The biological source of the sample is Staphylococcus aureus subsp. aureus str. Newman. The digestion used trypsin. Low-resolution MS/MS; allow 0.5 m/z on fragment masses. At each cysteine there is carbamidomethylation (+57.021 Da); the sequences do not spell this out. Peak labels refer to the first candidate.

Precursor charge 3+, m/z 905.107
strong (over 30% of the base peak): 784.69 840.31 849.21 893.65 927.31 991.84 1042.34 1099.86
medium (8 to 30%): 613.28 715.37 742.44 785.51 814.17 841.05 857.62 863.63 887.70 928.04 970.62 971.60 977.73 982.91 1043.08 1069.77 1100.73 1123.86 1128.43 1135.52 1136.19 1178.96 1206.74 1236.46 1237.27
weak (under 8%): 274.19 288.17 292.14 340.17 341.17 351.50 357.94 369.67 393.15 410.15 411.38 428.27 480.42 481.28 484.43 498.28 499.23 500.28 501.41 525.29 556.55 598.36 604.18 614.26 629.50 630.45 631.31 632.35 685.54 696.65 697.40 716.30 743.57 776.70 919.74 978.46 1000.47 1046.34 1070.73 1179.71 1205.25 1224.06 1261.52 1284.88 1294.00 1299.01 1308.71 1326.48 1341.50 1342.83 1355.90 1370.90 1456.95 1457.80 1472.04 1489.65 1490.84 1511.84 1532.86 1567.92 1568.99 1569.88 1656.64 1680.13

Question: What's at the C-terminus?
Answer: Arginine, i.e. R.

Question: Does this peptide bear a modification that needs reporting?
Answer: No reportable modification.

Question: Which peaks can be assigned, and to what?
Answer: 428.27 = b4-NH3; 499.23 = b5-NH3; 501.41 = y4; 604.18 = y10++; 613.28 = b6-H2O or b12-H2O++; 629.50 = y5; 685.54 = y11++; 715.37 = b7-NH3; 716.30 = b7-NH3 isotope; 742.44 = y6; 743.57 = y6 isotope; 784.69 = y13++; 814.17 = b15-H2O++; 849.21 = y14++; 857.62 = y7; 863.63 = b16-H2O++; 927.31 = y16++; 970.62 = y8; 971.60 = y8 isotope; 977.73 = b18-H2O++; 982.91 = y17-H2O++ or y17-NH3++; 991.84 = y17++; 1000.47 = b10-NH3; 1042.34 = y18++; 1043.08 = b19++; 1069.77 = y9; 1070.73 = y9 isotope; 1099.86 = y19++; 1128.43 = b11-H2O; 1135.52 = y20++; 1178.96 = y21++; 1206.74 = y10; 1236.46 = y22++; 1489.65 = b14-H2O; 1490.84 = b14-H2O isotope; 1567.92 = y13

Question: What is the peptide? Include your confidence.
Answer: QNDSADTEGVEPTYHVLDLQNVLR
Conf.: 0.99
Other possibilities: none